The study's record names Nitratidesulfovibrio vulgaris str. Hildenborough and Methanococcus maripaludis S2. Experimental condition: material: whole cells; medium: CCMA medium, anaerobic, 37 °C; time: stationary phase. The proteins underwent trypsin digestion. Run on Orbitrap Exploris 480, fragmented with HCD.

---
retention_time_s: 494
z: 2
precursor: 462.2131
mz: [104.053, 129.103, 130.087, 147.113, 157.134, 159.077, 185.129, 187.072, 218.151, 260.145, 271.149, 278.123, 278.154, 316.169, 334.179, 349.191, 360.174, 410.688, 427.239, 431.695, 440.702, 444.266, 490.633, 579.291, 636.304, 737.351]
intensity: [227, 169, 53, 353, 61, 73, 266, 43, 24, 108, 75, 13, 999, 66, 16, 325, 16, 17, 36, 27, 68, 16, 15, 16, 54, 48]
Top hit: DATGTMEAK [98%]
Modifications: none
Chemical formula: C36H62N10O16S
Theoretical neutral mass: 922.4066 Da
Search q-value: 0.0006
From protein: Nucleic acid-binding protein, putative (DVU_2141, Q72A56)
Order not shown by the fragments: D1-A2, G4-E7
Ion assignments: y_1 = 147.113, immonium M = 104.053, y_1-H2O = 129.103, a_2 = 159.077, y_6 = 636.304, y_1-NH3 = 130.087, y_7 = 737.351, b_2 = 187.072, y_2 = 218.151, y_7-H2O++ = 360.174